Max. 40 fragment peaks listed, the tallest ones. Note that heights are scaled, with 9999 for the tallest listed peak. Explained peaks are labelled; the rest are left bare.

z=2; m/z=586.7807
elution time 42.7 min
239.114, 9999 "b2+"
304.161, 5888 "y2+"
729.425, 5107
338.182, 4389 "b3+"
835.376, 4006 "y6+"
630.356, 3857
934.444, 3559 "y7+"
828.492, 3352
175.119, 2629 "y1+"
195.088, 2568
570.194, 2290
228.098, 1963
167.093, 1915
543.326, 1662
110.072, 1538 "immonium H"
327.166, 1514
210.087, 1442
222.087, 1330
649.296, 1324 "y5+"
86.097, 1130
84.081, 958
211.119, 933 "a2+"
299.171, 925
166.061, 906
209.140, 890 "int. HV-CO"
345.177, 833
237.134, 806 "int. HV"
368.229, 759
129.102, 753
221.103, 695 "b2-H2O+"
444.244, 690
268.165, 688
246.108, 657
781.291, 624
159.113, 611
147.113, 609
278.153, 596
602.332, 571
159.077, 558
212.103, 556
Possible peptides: {"THVWMVDER": "confident"}
Modified residues: none | Theoretical neutral mass: 1171.5444 Da | Mass error: +2.1 ppm | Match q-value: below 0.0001 | Source protein: GDH/6PGL endoplasmic bifunctional protein (h6pd, A0A8P4G5N0) | Location: 614-622 | Organism: Dicentrarchus labrax | Stretches of unproven order: T1-H2, M5-D7
Looks chimeric with: ASSVVVSGTPIR, 2+, precursor 586.84. Ions: b2+ 159.077, b3+ 246.108, b4+ 345.177, b5+ 444.244, y5+ 543.326, y6+ 630.356, y7+ 729.425, y8+ 828.492

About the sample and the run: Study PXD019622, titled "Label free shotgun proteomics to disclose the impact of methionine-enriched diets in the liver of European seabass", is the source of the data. Species sampled: Dicentrarchus labrax. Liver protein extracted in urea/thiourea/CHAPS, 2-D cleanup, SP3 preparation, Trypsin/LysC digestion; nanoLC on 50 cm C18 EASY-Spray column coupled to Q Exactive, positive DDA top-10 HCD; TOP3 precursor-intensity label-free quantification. Sample details: material: liver; time: 85 days of feeding. enzyme=trypsin. The peptides were measured on Q Exactive.